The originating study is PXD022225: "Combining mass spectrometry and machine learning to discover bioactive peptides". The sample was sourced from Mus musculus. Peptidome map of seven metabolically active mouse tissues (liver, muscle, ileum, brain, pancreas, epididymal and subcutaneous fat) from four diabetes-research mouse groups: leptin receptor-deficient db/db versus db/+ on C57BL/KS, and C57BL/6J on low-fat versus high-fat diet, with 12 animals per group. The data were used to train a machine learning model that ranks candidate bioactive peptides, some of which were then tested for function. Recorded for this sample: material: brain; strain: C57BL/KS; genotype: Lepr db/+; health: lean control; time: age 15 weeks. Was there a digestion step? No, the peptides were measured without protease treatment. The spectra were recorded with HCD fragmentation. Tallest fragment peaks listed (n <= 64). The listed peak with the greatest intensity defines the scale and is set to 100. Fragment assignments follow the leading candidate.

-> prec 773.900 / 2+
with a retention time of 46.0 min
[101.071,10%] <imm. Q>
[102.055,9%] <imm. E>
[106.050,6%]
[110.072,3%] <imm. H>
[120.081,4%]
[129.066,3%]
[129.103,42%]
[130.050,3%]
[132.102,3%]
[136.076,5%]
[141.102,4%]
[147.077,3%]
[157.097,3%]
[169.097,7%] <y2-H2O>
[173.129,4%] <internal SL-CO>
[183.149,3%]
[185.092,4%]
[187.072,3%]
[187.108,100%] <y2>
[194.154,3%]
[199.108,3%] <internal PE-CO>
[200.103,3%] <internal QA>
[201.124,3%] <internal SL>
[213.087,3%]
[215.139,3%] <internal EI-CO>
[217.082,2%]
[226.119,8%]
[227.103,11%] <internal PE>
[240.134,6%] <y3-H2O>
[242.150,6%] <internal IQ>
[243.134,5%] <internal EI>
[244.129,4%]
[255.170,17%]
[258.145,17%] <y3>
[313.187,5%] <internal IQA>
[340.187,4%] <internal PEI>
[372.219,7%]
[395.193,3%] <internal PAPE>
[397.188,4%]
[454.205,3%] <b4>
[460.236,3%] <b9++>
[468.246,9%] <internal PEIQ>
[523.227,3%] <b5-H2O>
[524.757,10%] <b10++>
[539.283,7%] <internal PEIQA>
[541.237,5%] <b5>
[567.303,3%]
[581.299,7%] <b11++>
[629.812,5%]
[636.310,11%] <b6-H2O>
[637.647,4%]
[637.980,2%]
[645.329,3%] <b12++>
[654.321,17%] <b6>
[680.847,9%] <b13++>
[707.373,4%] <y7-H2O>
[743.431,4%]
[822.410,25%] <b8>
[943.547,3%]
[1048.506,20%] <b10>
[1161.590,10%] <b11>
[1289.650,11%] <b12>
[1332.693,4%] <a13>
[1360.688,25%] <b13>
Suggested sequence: SQTHSLPAPEIQAPA, probability 99%
PTMs: none
Calculated monoisotopic mass: 1545.7787 Da
Cleavages seen: 9 of 14
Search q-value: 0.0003
Protein's organism: Mus musculus
Observed mass: 1545.785 Da